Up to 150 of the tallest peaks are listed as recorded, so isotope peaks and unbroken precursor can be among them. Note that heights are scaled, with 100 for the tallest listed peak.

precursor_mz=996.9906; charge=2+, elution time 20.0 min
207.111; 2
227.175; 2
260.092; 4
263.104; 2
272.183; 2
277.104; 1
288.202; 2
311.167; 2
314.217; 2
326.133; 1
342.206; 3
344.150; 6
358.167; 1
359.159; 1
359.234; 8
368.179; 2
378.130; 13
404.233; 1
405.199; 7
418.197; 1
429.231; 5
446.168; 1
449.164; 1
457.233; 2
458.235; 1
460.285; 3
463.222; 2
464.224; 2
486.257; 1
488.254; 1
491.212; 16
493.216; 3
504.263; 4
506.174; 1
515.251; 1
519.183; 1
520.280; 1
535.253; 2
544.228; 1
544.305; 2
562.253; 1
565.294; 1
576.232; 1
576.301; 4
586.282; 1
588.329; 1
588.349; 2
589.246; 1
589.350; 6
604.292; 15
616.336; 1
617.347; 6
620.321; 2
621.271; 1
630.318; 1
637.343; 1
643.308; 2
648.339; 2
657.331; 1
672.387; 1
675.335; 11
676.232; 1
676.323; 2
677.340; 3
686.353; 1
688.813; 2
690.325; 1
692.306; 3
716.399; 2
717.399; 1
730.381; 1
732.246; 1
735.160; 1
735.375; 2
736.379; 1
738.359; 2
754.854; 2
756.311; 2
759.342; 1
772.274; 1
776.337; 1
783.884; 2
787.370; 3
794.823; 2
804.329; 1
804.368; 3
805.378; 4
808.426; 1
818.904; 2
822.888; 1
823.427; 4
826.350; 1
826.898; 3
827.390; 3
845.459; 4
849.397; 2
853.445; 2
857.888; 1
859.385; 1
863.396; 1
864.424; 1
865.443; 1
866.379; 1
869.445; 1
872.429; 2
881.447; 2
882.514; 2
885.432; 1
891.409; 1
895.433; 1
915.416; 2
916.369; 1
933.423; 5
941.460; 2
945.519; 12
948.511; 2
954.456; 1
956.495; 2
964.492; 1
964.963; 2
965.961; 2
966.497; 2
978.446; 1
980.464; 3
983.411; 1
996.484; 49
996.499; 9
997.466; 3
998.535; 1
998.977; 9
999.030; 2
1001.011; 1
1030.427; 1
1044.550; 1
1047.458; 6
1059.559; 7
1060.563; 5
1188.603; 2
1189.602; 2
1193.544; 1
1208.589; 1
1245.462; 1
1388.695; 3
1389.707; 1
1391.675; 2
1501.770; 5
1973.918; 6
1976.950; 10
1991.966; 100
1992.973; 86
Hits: {"LVESM[Oxidation]NDTIEDILVEEK": "probable, 85%"}
Elemental formula: C84H141N19O34S | Explained intensity: 19% | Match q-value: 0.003 | Observed mass: 1991.967 Da | Order not fixed by the main ion series: L1-E3, M5-T8, I9-E10, D11-I12, E15-K17
Fragment ions: 405.199 = y3 | 504.263 = y4 | 617.347 = y5 | 845.459 = y7 | 544.305 = y9++ | 342.206 = b3 | 429.231 = b4 | 486.257 = y4-H2O | 956.495 = y8-H2O | 1992.973 = precursor

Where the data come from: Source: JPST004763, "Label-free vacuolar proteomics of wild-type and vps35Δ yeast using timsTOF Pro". Sampled organism(s): Saccharomyces cerevisiae. The sample: strain: BY4741; material: isolated vacuoles; genotype: wild type; time: stationary phase. Enzyme: trypsin. Run on timsTOF Pro.